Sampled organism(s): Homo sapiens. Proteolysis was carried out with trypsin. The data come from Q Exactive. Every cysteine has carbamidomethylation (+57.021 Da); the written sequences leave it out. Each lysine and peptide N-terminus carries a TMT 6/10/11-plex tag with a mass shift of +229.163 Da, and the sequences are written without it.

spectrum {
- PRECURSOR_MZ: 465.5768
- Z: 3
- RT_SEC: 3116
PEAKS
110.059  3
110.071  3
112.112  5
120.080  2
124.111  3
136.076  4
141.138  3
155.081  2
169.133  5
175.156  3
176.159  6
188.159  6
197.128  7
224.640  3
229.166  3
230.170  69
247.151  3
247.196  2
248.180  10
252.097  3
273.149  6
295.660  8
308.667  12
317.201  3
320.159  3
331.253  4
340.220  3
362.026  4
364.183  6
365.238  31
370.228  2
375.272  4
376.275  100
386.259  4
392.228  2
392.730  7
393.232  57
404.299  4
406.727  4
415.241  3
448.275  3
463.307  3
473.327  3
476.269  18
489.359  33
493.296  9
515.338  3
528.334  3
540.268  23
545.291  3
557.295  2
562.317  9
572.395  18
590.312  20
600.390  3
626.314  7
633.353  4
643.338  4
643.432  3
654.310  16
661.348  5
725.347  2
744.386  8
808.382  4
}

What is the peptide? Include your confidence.
YM(ox)NAT(ph)LK
Est. probability: 0.99

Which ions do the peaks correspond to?
- 376.275: y1
- 230.170: intact tag
- 393.232: b1
- 489.359: y2
- 365.238: a1
- 540.268: b2
- 590.312: b3-CH4SO
- 572.395: y3-H3PO4
- 476.269: b2-CH4SO
- 654.310: b3
- 626.314: a3
- 661.348: b4-CH4SO
- 136.076: immonium Y
- 808.382: b5-H3PO4
- 643.432: y4-H3PO4
- 725.347: b4